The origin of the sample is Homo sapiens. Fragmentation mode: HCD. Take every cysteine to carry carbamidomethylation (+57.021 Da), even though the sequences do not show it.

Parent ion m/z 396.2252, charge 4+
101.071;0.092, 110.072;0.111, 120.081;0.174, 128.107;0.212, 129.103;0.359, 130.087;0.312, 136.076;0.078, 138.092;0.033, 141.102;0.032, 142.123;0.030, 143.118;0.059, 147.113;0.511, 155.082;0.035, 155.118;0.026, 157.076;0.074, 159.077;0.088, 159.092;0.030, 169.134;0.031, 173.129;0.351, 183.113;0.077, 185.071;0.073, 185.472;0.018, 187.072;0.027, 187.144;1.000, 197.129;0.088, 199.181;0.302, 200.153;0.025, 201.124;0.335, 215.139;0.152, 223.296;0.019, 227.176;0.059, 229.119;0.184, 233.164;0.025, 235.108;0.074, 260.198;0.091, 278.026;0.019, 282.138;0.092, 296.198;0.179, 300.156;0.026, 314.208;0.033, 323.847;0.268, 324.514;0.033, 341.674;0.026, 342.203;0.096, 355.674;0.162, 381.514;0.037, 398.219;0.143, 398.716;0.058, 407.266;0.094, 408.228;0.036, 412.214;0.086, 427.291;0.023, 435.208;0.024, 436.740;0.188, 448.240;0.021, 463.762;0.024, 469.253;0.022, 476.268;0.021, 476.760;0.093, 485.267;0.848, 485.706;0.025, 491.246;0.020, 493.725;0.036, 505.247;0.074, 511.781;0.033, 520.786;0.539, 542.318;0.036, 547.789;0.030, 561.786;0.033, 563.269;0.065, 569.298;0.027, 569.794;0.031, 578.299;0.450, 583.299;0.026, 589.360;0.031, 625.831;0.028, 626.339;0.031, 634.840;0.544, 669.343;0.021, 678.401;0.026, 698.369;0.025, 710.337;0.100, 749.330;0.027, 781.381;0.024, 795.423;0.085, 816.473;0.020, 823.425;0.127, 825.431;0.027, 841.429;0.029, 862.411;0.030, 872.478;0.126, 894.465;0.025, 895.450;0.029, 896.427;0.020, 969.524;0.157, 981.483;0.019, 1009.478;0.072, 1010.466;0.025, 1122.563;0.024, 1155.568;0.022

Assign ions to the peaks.
y1: 147.11
y2: 260.20
y3: 407.27
y5: 678.40
y6 2+: 408.23
y7: 872.48
y7 2+: 436.74
y8: 969.52
y8 2+: 485.27
y8 3+: 323.85
y9 2+: 520.79
y10 2+: 578.30
y11 2+: 634.84
b2: 201.12
b3: 314.21
b4: 427.29
b5: 542.32
y1-H2O: 129.10
y1-NH3: 130.09
y8-H2O 2+: 476.27
y8-NH3 2+: 476.76
y9-H2O 2+: 511.78
y10-H2O 2+: 569.30
y11-H2O 2+: 625.83
b2-H2O: 183.11
b3-H2O: 296.20
a2: 173.13
internal-PG: 155.08
internal-DA-CO: 159.08
internal-DA: 187.07
internal-TI-CO: 187.14
internal-TI-H2O: 197.13
internal-II-CO: 199.18
internal-TI: 215.14
internal-II: 227.18
internal-ID: 229.12
internal-IDA: 300.16
internal-IID: 342.20
internal-PGHR: 448.24
internal-PGHRD: 563.27
internal-PGHRDF: 710.34
imm. H: 110.07
imm. F: 120.08
y10-H2O 2+ isotope: 569.79

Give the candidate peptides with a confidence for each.
VTIIDAPGHRDFIK - 99%

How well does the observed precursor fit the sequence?
Using the theoretical m/z of 396.2241, one obtains an error of +2.7 ppm.

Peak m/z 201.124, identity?
m/z 201.124 is b2: the first 2 residues (VT), charge 1+.

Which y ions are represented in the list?
y1, y2, y3, y5, y6, y7, y8, y9, y10 and y11.

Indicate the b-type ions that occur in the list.
b2, b3, b4 and b5.